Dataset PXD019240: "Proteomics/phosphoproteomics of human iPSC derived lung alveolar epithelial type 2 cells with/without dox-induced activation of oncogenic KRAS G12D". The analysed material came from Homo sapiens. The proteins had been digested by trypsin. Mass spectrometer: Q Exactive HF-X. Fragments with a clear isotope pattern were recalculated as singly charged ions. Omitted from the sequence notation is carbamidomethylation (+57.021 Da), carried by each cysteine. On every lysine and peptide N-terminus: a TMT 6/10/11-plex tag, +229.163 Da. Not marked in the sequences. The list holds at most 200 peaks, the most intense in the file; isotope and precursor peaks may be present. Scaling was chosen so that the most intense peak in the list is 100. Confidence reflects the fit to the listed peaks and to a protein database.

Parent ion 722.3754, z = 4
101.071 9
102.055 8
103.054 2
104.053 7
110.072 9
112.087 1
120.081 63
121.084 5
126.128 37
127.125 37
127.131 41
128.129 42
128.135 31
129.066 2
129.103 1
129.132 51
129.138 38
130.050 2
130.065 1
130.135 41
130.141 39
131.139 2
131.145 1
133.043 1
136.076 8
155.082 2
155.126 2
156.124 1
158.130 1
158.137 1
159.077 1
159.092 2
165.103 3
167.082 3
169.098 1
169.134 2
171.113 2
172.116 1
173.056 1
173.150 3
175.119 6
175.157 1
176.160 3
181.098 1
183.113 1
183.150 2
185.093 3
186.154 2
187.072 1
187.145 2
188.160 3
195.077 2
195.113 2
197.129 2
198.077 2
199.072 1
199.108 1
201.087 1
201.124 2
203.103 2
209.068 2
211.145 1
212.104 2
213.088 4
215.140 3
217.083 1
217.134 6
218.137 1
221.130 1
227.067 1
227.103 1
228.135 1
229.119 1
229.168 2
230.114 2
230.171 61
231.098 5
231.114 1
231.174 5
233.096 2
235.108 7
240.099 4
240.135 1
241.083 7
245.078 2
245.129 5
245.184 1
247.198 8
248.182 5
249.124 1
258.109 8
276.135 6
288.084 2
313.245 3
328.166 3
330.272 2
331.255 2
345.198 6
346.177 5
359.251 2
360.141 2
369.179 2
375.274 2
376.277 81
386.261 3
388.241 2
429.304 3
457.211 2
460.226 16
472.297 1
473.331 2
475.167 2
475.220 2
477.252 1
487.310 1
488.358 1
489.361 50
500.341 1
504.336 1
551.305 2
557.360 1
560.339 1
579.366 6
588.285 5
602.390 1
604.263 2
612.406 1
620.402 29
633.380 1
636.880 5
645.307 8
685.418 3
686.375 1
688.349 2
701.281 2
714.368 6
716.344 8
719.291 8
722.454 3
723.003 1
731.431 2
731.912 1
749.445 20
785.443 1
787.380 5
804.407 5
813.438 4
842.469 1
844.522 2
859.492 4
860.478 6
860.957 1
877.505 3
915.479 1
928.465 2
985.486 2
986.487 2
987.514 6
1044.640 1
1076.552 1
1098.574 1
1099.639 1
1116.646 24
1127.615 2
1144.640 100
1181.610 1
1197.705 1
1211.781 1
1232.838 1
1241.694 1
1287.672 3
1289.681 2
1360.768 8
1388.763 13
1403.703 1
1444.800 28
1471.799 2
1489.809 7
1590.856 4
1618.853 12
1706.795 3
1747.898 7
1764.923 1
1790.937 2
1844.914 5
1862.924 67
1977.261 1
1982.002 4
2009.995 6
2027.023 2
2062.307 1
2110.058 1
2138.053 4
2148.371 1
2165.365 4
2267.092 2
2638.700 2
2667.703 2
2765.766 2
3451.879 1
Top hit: DDQGAAKPFTEEDFQEMIK
Assignment confidence: confident, 99%
Next best: nothing close
Monoisotopic mass: 2885.4726 Da
Intensity explained: 80%
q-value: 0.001
Organism: Homo sapiens
Explained peaks:
1144.640	b7+
376.277	y1+
1862.924	b13+
120.081	immonium F
230.171	tag ion
129.132	reporter ion
489.361	y2+
128.129	reporter ion
130.135	reporter ion
127.131	reporter ion
130.141	reporter ion
129.138	reporter ion
126.128	reporter ion
127.125	reporter ion
128.135	reporter ion
620.402	y3+
1116.646	a7+
749.445	y4+
460.226	b2+
1388.763	b9+
1618.853	b11+
101.071	immonium Q
645.307	b4+
102.055	immonium E
716.344	b5+
1360.768	a9+
719.291	int(PFTEED)
258.109	int(QE)
1489.809	b10+
1747.898	b12+
104.053	immonium M
217.134	int(PF-CO)
345.198	b1+
860.478	y5-NH3+
276.135	int(FQ)
2009.995	b14+
245.129	int(PF)
121.084	immonium F M+1
1844.914	b13-H2O+
231.098	int(TE)
588.285	b3+
346.177	int(PFT)
787.380	b6+
231.174	tag ion M+1
213.088	int(TE-H2O)
1982.002	a14+
2138.053	b15+
859.492	y5-H2O+
240.099	int(QE-H2O)
1590.856	a11+
429.304	int(AK)
877.505	y5+
328.166	int(PFT-H2O)
475.220	int(PFTE)
2267.092	b16+
1471.799	b10-H2O+
604.263	int(PFTEE)
688.349	a5+
230.114	int(QE-CO)
131.139	reporter ion
731.431	y4-H2O+
203.103	int(TE-CO)
245.078	int(ED)
359.251	y1-NH3+
475.167	int(TEED)
360.141	int(TEE)
129.066	int(GA)
1127.615	b7-NH3+
131.145	reporter ion
217.083	int(ED-CO)
227.067	int(ED-H2O)
686.375	b9-NH3++
602.390	y3-H2O+
1241.694	b8+
245.184	y2++
2110.058	a15+
557.360	int(GAAK)
231.114	int(FT-H2O)
218.137	int(PF-CO) M+1
249.124	int(FT)
500.341	int(AAK)
221.130	int(FT-CO)